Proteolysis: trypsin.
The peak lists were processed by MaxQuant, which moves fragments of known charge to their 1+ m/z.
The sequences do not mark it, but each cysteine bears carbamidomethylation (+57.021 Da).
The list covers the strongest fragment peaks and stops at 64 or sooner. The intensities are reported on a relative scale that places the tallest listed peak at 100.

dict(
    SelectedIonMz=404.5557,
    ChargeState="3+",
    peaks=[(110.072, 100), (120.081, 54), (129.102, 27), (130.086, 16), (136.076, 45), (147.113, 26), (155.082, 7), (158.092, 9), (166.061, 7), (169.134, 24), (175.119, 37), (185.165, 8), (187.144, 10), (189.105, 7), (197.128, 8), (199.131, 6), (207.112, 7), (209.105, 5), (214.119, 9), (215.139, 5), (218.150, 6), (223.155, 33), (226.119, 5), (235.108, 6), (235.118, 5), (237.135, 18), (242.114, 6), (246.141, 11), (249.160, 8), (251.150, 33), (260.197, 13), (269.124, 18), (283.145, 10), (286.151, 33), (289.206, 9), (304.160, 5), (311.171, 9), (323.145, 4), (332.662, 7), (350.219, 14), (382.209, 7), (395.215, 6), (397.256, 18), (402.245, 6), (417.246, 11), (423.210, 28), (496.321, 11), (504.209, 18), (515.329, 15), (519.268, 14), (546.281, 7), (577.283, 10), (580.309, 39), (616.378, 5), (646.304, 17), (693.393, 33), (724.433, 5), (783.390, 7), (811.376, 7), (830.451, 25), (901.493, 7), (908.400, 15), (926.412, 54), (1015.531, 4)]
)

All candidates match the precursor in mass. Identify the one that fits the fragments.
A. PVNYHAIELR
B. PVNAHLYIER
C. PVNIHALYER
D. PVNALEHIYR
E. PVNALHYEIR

B, namely PVNAHLYIER. Number of matched b and y ions: 7 for A, 12 for B, 8 for C, 8 for D and 10 for E.

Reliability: very strong, 99%
Peak labels: Imm-H at 110.072, Imm-Y at 136.076, y4 at 580.309, y1 at 175.119, y2-H2O at 286.151, y5 at 693.393, y6 at 830.451, a2 at 169.134, b5 at 519.268, y3 at 417.246, y1-NH3 at 158.092, b3 at 311.171, b2 at 197.128, y7 at 901.493, b4 at 382.209, y2 at 304.160, y8 at 1015.531, NAH internal at 323.145